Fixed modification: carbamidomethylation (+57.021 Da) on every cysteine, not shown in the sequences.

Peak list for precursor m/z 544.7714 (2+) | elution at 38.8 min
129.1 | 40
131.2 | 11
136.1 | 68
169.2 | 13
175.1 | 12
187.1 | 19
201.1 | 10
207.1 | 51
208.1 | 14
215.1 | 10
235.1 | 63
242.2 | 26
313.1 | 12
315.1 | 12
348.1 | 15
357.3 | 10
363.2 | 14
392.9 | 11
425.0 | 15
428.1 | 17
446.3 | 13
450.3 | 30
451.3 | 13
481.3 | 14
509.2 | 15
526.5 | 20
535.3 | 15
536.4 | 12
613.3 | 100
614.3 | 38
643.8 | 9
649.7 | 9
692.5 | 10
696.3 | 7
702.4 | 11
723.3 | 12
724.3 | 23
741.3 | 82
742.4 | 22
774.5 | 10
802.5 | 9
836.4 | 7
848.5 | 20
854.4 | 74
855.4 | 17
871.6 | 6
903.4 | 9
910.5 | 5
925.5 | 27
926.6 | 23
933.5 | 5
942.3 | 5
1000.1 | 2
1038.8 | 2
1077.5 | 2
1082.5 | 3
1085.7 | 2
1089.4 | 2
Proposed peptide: YALQYSSTR, high, 99%
Mods: none | Molecular formula: C48H73N13O16 | Calculated mass: 1087.5298 Da | Precursor mass error: -1.4 ppm | Explained intensity: 51% | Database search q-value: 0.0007 | From protein: Titin isoform X1 (ttn.1, A0AC58GHJ4) | Protein positions: 23436-23444 | Organism: Danio rerio | Neutral mass: 1087.528 Da
Labelled peaks: y1 175.1; a2 207.1; b2 235.1; b3 348.1; y3 363.2; y4 450.3; y5 613.3; y5 13C 614.3; y6-NH3 724.3; y6 741.3; y6 13C 742.4; y7-H2O 836.4; y7 854.4; y7 13C 855.4; y8 925.5

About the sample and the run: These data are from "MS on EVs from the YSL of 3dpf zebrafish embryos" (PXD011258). Taxonomy: Danio rerio. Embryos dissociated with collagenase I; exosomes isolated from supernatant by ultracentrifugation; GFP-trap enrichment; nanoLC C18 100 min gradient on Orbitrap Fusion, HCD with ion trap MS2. Sample details: material: extracellular vesicles. Digestion enzyme: trypsin. Fragmentation was carried out by HCD, with LTQ Orbitrap as the instrument. Fragment tolerance: 0.5 m/z.